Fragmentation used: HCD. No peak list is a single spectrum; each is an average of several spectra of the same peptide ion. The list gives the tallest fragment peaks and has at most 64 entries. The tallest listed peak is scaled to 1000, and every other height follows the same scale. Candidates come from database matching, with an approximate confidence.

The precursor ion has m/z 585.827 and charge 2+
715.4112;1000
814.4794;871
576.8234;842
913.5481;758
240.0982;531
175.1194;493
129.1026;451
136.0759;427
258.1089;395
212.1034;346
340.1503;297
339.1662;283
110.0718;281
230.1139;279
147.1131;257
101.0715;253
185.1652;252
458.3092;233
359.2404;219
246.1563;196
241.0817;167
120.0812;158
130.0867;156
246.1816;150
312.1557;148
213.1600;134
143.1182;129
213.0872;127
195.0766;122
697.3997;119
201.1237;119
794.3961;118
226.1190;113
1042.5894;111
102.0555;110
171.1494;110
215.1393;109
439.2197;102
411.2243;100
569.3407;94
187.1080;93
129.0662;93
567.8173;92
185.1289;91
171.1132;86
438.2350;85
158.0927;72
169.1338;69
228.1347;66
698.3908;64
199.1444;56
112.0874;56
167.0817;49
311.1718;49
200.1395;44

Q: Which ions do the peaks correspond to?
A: 175.1194 (y1) | 246.1563 (y2) | 359.2404 (y3) | 458.3092 (y4) | 715.4112 (y6) | 814.4794 (y7) | 913.5481 (y8) | 1042.5894 (y9) | 258.1089 (b2) | 158.0927 (y1-NH3) | 569.3407 (y5-NH3) | 697.3997 (y6-H2O) | 698.3908 (y6-NH3) | 240.0982 (b2-H2O) | 241.0817 (b2-NH3) | 339.1662 (b3-H2O) | 340.1503 (b3-NH3) | 438.2350 (b4-H2O) | 439.2197 (b4-NH3) | 101.0715 (a1) | 230.1139 (a2) | 576.8234 (parent-H2O++) | 171.1494 (int(VV-CO)) | 185.1289 (int(IA)) | 185.1652 (int(VI-CO)) | 199.1444 (int(VV)) | 200.1395 (int(QV-CO)) | 213.1600 (int(VI)) | 228.1347 (int(QV)) | 102.0555 (E immonium) | 112.0874 (R-NH3 immonium)

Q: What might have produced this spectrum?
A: QEVVEQVIAR (prob. 0.99)

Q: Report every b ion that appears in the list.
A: b2.

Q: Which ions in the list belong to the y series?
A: y1, y2, y3, y4, y6, y7, y8 and y9.